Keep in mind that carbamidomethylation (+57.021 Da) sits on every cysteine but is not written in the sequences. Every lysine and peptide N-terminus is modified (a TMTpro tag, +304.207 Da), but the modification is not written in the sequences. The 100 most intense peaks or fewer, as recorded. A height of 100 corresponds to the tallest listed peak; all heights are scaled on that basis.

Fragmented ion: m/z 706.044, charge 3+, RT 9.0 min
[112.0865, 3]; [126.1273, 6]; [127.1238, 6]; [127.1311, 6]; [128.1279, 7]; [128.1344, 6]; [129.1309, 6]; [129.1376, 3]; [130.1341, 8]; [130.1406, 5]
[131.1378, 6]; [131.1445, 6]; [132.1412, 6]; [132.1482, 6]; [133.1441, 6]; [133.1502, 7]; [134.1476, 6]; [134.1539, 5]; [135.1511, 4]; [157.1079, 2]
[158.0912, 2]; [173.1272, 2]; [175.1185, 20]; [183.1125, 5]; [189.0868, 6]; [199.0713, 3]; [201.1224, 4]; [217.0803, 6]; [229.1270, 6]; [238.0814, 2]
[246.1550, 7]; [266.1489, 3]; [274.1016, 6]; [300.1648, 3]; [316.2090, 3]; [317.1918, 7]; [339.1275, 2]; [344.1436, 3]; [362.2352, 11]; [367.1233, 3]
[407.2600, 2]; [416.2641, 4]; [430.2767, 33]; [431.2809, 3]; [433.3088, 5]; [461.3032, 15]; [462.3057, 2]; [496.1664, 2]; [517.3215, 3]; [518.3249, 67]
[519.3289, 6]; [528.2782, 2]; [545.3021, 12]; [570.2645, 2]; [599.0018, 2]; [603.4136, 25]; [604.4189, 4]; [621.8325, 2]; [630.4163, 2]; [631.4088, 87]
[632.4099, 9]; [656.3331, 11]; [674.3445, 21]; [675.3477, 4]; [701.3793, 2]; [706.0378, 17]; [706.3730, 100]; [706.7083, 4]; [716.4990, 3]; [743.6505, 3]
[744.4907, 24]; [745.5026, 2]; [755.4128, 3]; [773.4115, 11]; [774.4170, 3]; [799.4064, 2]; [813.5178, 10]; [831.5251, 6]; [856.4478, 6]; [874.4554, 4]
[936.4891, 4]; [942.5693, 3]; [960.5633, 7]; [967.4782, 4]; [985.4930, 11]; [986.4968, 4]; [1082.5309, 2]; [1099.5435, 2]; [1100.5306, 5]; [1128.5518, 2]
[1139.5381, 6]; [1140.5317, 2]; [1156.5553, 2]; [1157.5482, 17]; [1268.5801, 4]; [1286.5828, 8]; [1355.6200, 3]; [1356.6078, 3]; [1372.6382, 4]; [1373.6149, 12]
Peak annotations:
175.1185 y1 +R
246.1550 y2 +A
317.1918 y3 +A
430.2767 y4 +I
545.3021 y5 +D
674.3445 y6 +E
773.4115 y7 +V
874.4554 y8 +T
985.4930 y9 +E[Dehydrated]
1099.5435 y10 +N
1156.5553 y11 +G
1372.6382 y13 +SE
362.2352 b1 +G
461.3032 b2 +V
518.3249 b3 +G
631.4088 b4 +I
744.4907 b5 +I
831.5251 b6 +S
960.5633 b7 +E
157.1079 y1-H2O
158.0912 y1-NH3
229.1270 y2-NH3
300.1648 y3-NH3
528.2782 y5-NH3
656.3331 y6-H2O
856.4478 y8-H2O
967.4782 y9-H2O
1139.5381 y11-NH3
570.2645 y11-NH3++
1268.5801 y12-NH3
813.5178 b6-H2O
433.3088 a2
603.4136 a4
716.4990 a5
173.1272 internal IS-CO
183.1125 internal IS-H2O
189.0868 internal SE-CO
199.0713 internal SE-H2O
201.1224 internal IS
217.0803 internal SE
274.1016 internal SEG
344.1436 internal VED
112.0865 imm. R-NH3
126.1273 tag reporter
127.1238 tag reporter
127.1311 tag reporter
128.1279 tag reporter
128.1344 tag reporter
129.1309 tag reporter
129.1376 tag reporter
130.1341 tag reporter
130.1406 tag reporter
131.1378 tag reporter
131.1445 tag reporter
132.1412 tag reporter
132.1482 tag reporter
133.1441 tag reporter
133.1502 tag reporter
134.1476 tag reporter
134.1539 tag reporter
135.1511 tag reporter
431.2809 y4 iso1
462.3057 b2 iso1
519.3289 b3 iso1
604.4189 a4 iso1
632.4099 b4 iso1
675.3477 y6 iso1
774.4170 y7 iso1
986.4968 y9 iso1
1140.5317 y11-NH3 iso1
First choice: GVGIISEGNE[Dehydrated]TVEDIAAR (confidence 75%); else GVGIISEGNET[Dehydrated]VEDIAAR (confidence 15%)
These differ only in where the modification sits.
Measured neutral mass: 2115.110 Da

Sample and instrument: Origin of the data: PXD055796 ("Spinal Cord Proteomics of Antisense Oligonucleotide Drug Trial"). This sample is of Homo sapiens origin. Experimental condition: run type: fraction series; material: spinal cord tissue; extract: high-pH reversed-phase peptide fraction; fraction: 49. Cleavage enzyme: trypsin. Acquisition details: instrument Orbitrap Astral, fragmentation HCD.